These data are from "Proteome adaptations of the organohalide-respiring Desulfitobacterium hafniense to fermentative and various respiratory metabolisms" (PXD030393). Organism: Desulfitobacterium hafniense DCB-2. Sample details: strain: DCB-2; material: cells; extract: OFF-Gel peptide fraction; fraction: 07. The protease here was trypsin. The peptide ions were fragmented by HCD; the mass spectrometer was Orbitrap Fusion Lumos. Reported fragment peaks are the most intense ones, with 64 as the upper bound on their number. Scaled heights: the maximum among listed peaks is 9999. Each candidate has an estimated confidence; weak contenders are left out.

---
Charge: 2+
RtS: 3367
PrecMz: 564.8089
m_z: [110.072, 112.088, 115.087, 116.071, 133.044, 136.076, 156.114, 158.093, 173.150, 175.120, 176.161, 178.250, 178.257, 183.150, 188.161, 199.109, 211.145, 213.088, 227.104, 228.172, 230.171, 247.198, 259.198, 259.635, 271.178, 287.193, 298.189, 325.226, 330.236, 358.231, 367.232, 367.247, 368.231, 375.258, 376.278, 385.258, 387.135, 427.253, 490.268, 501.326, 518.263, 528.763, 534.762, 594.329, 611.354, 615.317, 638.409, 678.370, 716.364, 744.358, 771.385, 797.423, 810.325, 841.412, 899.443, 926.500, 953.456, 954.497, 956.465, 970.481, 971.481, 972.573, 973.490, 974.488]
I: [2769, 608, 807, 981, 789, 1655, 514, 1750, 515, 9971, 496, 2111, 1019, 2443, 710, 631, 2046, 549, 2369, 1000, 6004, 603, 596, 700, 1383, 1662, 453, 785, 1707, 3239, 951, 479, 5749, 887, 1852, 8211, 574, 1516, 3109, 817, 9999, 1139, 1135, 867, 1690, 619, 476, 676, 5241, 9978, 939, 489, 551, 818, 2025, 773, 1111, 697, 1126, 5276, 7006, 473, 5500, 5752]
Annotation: 175.120 y1+, 385.258 y3+, 611.354 y5+, 771.385 y6+, 287.193 b1+, 358.231 b2+, 518.263 b3+, 615.317 b4+, 744.358 b5+, 841.412 b6+, 954.497 b7+, 158.093 y1-NH3+, 271.178 y2-NH3+, 367.247 y3-H2O+, 368.231 y3-NH3+, 594.329 y5-NH3+, 259.198 a1+, 330.236 a2+, 490.268 a3+, 716.364 a5+, 926.500 a7+, 183.150 int(PL-CO), 199.109 int(PE-CO), 211.145 int(PL), 227.104 int(PE), 387.135 int(C(cam)PE), 112.088 imm. R-NH3, 133.044 imm. C(cam), 230.171 tag ion
Candidate peptides:
  (tmt)-GAC(cam)PEPLR | 99%
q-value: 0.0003
Protein's organism: Desulfitobacterium hafniense
Observed mass: 1127.603 Da
Peptide ends: one end was not made by the enzyme